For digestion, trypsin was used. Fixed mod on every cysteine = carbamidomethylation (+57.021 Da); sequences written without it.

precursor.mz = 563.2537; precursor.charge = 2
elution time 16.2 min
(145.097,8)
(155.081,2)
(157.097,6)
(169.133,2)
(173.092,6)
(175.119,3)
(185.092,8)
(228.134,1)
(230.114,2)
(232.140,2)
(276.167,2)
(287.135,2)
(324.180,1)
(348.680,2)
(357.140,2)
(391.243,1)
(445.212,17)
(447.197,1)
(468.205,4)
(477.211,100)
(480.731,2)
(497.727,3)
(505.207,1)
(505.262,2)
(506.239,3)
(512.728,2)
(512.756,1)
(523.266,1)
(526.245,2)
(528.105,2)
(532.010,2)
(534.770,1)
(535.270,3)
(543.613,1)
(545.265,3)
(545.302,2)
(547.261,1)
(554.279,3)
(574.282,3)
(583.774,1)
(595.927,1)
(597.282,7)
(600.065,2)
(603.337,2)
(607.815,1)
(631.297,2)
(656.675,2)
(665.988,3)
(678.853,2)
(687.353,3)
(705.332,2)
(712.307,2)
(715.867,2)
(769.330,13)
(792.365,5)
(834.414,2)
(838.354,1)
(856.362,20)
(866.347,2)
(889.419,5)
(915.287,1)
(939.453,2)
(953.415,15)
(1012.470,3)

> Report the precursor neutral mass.
1124.493 Da [(m/z − 1.00728) × 2].

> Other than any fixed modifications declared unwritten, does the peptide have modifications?
Yes, it has oxidation on M8.

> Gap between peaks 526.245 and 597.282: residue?
The residue mass of alanine (A) is 71.037, which matches the gap of 71.037.

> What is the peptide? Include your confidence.
1) TAPSGDAM[Oxidation]FGR - very strong

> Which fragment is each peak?
477.21 = y9^2; 856.36 = y8; 445.21 = y9-CH4SO^2; 953.42 = y9; 769.33 = y7; 145.10 = a2; 185.09 = PS internal; 597.28 = y5; 157.10 = PS-CO internal; 173.09 = b2; 889.42 = y9-CH4SO; 792.37 = y8-CH4SO; 468.21 = y9-H2O^2; 175.12 = y1; 512.73 = y10^2; 155.08 = b2-H2O; 480.73 = y10-CH4SO^2; 712.31 = y6; 526.25 = y4; 705.33 = y7-CH4SO; 357.14 = PSGD internal; 232.14 = y2; 838.35 = y8-H2O

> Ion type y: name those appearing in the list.
y1, y2, y4, y5, y6, y7, y8, y9 and y10.

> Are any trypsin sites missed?
None.